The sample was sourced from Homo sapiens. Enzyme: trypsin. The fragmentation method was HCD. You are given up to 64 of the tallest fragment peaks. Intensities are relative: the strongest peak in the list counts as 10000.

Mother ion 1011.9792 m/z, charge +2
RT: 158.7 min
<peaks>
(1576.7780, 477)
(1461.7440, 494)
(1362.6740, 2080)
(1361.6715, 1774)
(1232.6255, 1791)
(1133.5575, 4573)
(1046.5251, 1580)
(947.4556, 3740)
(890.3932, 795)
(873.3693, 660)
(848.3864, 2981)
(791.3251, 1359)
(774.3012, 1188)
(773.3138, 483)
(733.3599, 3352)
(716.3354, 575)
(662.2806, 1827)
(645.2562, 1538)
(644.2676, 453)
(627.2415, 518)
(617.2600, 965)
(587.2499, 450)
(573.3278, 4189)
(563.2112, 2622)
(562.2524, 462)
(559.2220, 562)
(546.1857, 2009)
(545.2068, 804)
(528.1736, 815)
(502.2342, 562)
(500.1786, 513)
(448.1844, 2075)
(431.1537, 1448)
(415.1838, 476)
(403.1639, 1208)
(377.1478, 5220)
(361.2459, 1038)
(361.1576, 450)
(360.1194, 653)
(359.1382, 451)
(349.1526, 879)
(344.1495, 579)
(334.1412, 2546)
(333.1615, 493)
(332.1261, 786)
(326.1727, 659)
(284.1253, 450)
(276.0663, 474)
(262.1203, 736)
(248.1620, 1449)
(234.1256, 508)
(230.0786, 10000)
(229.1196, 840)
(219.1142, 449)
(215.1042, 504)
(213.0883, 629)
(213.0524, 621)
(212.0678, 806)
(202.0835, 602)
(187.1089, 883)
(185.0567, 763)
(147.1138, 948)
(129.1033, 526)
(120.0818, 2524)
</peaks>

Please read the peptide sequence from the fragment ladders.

Taking the precursor at m/z 1011.9792 with its charge of 2+, we get a neutral mass of 2021.944 Da.

y fragments, read from the C-terminus, starting with one water and one proton (19.018):
y1 147.1138: +128.0960 = K
y2 248.1620: +101.0482 = T
y3 361.2459: +113.0839 = L/I
y5 573.3278: +212.0819 = a gap (could be D + P, in either order)
y6 733.3599: +160.0321 = C(+57.02)
y7 848.3864: +115.0265 = D
y8 947.4556: +99.0692 = V
y9 1046.5251: +99.0695 = V
y10 1133.5575: +87.0324 = S
y11 1232.6255: +99.0680 = V
y12 1361.6715: +129.0460 = a gap consistent with E
Last y -> MH+ (whole peptide): 661.28 = residues not identified by this step

b ladder, read from the N-terminal end, beginning with a proton (1.007):
b2 230.0786: +229.0713 = a gap (could be D + N, in either order)
b3 377.1478: +147.0692 = F
b4 448.1844: +71.0366 = A
b5 563.2112: +115.0268 = D
b6 662.2806: +99.0694 = V
b7 791.3251: +129.0445 = a gap consistent with E
b8 890.3932: +99.0681 = V

Reading, N- to C-terminus: <229.0713>FADV<129.0445>VSVVDC[Carbamidomethyl]<212.0819>LTK (unresolved stretches are given as masses). L is written for L/I.

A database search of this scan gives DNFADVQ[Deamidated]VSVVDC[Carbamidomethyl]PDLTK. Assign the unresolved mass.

Gap 229.0713 -> DN (229.070)
Gap 129.0445 -> Q[Deamidated] (129.043)
Gap 212.0819 -> PD (212.080)
Its calculated mass is 2021.925 Da, and the precursor gives 2021.944.

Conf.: 99%
Interpreted peaks: imm(F) (120.0818) | y1-H2O (129.1033) | y1 (147.1138) | VS internal (187.1089) | a2 (202.0835) | b2-H2O (212.0678) | b2-NH3 (213.0524) | PD internal (213.0883) | DV internal (215.1042) | FA internal (219.1142) | VQ[Deamidated] internal (229.1196) | b2 (230.0786) | NF-CO internal (234.1256) | y2 (248.1620) | NF internal (262.1203) | DC[Carbamidomethyl] internal (276.0663) | PDL internal (326.1727) | FAD internal (334.1412) | DVQ[Deamidated] internal (344.1495) | a3 (349.1526) | b3-H2O (359.1382) | b3-NH3 (360.1194) | y3 (361.2459) | b3 (377.1478) | ADVQ[Deamidated] internal (415.1838) | b4-NH3 (431.1537) | b4 (448.1844) | b5-H2O (545.2068) | b5-NH3 (546.1857) | b5 (563.2112) | y5 (573.3278) | b6-H2O (644.2676) | b6-NH3 (645.2562) | b6 (662.2806) | y6-NH3 (716.3354) | y6 (733.3599) | b7-H2O (773.3138) | b7-NH3 (774.3012) | b7 (791.3251) | y7 (848.3864) | b8-NH3 (873.3693) | b8 (890.3932) | y8 (947.4556) | y9 (1046.5251) | y10 (1133.5575) | y11 (1232.6255) | y12 (1361.6715) | y12 iso1 (1362.6740)